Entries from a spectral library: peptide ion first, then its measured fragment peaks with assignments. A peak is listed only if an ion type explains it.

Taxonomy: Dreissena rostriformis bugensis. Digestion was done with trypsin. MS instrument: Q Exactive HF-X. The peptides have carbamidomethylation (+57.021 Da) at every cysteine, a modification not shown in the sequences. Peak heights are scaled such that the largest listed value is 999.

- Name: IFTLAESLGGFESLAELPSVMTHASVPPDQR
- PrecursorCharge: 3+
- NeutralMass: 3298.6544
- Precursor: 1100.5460
No.	m/z (Th)	abundance	assignment
1	120.081	107	imm F
2	175.118	74	y1
3	185.128	38	internal-LA
4	187.143	42	internal-TL-CO
5	201.087	43	internal-AE
6	215.138	54	internal-TL
7	228.134	92	internal-LGG
8	233.164	115	a2
9	249.123	36	y4-H2O²⁺
10	261.159	146	b2
11	286.176	57	internal-TLA
12	303.177	566	y2
13	314.172	61	internal-LAE
14	344.196	202	b3-H2O
15	362.206	233	b3
16	401.202	39	internal-LAES
17	433.246	103	internal-FTLA
18	457.285	53	b4-H2O
19	515.256	61	y4
20	528.318	49	b5-H2O
21	546.324	37	b5
22	595.281	41	y5-NH3
23	612.308	999	y5
24	657.365	42	b6-H2O
25	675.368	41	b6
26	711.378	71	y6
27	744.393	84	b7-H2O
28	761.376	132	y14²⁺
29	798.408	143	y7
30	817.918	49	y15²⁺
31	869.446	110	y8
32	1006.504	98	y9
33	1018.006	40	y19²⁺
34	1107.551	86	y10
35	1184.582	36	y22²⁺
36	1213.096	84	y23²⁺
37	1238.593	114	y11
38	1521.746	398	y14
39	1634.835	62	y15
How sure: very likely

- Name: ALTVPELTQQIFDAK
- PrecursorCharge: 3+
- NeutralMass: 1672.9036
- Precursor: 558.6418
No.	m/z (Th)	abundance	assignment
1	101.071	221	imm Q
2	102.056	374	imm E
3	120.081	314	imm F
4	129.103	409	y1-H2O
5	130.086	108	y1-NH3
6	147.113	402	y1
7	157.134	999	a2
8	185.129	613	b2
9	201.123	234	y2-NH3
10	218.150	767	y2
11	268.165	685	b3-H2O
12	286.175	275	b3
13	333.176	267	y3
14	340.185	279	internal-PEL
15	367.234	274	b4-H2O
16	480.244	548	y4
17	593.330	414	y5
18	645.335	155	y11²⁺
19	704.360	142	y6-NH3
20	721.378	198	y6
21	950.492	131	y8
22	1063.578	210	y9
23	1192.620	140	y10
24	1289.682	120	y11
How sure: near certain

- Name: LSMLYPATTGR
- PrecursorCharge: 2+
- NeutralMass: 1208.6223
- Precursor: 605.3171
No.	m/z (Th)	abundance	assignment
1	104.053	228	imm M
2	136.075	102	imm Y
3	159.076	30	internal-TG
4	173.129	53	a2
5	175.120	59	y1
6	183.113	30	b2-H2O
7	201.124	82	b2
8	217.137	70	internal-ML-CO
9	219.079	54	internal-SM
10	245.131	72	internal-ML
11	249.160	52	internal-LY-CO
12	270.144	35	internal-PAT
13	277.154	57	internal-LY
14	301.667	57	y6²⁺
15	314.151	240	b3-H2O
16	332.163	186	b3
17	417.254	42	a4
18	434.232	28	y4
19	445.244	35	b4
20	505.273	52	y5
21	585.298	59	y6-NH3
22	602.324	999	y6
23	748.361	26	y7-NH3
24	765.388	448	y7
25	878.471	197	y8
26	1009.515	67	y9
27	1096.536	68	y10
How sure: near certain